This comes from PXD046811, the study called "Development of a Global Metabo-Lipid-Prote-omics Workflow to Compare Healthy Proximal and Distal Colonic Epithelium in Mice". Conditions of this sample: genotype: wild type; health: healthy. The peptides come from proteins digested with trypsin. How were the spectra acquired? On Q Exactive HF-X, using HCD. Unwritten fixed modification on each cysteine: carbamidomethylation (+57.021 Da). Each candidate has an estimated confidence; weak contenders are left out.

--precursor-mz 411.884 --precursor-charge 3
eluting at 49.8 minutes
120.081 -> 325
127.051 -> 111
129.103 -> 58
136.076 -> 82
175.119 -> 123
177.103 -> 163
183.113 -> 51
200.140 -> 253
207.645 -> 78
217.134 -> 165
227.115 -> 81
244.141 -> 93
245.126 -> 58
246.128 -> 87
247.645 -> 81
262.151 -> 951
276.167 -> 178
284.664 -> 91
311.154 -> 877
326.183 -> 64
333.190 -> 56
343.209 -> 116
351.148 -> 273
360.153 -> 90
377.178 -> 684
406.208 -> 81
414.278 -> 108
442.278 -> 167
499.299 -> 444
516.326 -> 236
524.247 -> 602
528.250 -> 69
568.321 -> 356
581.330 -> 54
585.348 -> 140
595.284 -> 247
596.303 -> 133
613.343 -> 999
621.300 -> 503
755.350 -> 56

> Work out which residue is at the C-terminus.
Arginine [R].

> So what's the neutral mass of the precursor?
1232.630 Da, from (m/z − 1.00728) × 3.

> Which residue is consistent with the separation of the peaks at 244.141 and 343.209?
Spacing 99.068 -> valine (V), residue mass 99.068.

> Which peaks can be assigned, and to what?
175.119 is y1 | 262.151 is y2 | 377.178 is y3 | 524.247 is y4 | 621.300 is y5 | 311.154 is y5^2+ | 244.141 is b2 | 343.209 is b3 | 442.278 is b4 | 499.299 is b5 | 613.343 is b6 | 245.126 is y2-17 | 360.153 is y3-17 | 227.115 is b2-17 | 326.183 is b3-17 | 585.348 is a6 | 406.208 is precursor-17^3+ | 120.081 is immonium F

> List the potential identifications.
SRVVGNPFDSR
Chance of being right: 99%

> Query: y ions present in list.
y1, y2, y3, y4 and y5.

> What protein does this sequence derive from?
Aldehyde dehydrogenase, mitochondrial (Aldh2, P47738), residues 347 to 357.